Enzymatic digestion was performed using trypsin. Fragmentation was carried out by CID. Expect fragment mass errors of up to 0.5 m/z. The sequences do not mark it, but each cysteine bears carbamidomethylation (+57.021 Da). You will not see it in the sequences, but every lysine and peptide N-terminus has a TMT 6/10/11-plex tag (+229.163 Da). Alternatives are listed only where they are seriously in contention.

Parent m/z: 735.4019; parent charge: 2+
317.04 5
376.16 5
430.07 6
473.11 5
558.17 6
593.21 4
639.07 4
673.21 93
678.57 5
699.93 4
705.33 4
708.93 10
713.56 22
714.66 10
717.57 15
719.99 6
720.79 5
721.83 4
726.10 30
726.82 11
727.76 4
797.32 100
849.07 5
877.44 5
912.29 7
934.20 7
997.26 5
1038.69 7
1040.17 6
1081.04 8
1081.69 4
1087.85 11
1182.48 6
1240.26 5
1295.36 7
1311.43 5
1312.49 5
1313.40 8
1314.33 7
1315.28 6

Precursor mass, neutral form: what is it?
It comes to 1468.789 Da, via (m/z − 1.00728) × 2.

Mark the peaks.
y7 = 797.32 | b4 = 673.21 | prec-H2O²⁺ = 726.10 | b7 = 934.20 | y8 = 912.29 | b9 = 1182.48 | b3 = 558.17 | b2 = 430.07 | b6 = 877.44 | b1 = 317.04 | y5 = 593.21

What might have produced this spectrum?
1. SLQDGFGFTLR: 0.99

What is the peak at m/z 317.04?
m/z: 317.04 | Ion: b1 | Description: the first residue (S), charge 1+

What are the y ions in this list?
y5, y7 and y8.

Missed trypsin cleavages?
No missed cleavages.